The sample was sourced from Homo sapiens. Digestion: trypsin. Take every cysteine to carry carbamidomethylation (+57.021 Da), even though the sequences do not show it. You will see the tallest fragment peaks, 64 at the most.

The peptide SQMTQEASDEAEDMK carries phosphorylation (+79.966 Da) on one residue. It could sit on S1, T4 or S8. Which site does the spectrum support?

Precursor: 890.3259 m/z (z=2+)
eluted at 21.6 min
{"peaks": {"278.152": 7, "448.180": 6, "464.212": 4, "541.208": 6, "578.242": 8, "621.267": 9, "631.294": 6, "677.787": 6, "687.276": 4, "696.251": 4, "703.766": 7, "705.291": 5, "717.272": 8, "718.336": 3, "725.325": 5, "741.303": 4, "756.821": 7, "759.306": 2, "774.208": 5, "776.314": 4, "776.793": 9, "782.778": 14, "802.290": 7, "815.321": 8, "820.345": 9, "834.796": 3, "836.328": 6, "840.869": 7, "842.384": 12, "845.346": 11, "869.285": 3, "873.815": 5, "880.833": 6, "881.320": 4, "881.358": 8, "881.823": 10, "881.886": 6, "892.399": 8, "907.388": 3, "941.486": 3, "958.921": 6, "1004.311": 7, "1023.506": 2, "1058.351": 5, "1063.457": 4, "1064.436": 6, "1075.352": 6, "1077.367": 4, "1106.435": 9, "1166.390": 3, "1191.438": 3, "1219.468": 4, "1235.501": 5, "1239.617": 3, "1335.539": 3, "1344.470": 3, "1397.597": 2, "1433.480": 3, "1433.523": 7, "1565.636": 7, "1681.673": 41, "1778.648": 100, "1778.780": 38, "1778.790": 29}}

Putting the modification on S8 matches b4 at 448.180, y8 at 1004.311 and y9 at 1075.352; putting it on T4 does not. On the basis of y12^2 at 717.272, y13^2 at 782.778 and y8 at 1004.311, the site that fits is S8, not S1. S8 bears the modification, and the peptide is SQMTQEAS(ph)DEAEDMK.

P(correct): 98%
Peak identities: {"y2": 278.152, "b4": 448.180, "b6-H2O": 687.276, "b6": 705.291, "y12^2": 717.272, "b7-NH3": 759.306, "b7": 776.314, "y13^2": 782.778, "b8-H3PO4": 845.346, "precursor-H2O^2": 881.320, "precursor-NH3^2": 881.823, "y8": 1004.311, "b9": 1058.351, "y9": 1075.352, "y10-H3PO4": 1106.435, "y12-H3PO4": 1335.539, "y12": 1433.523}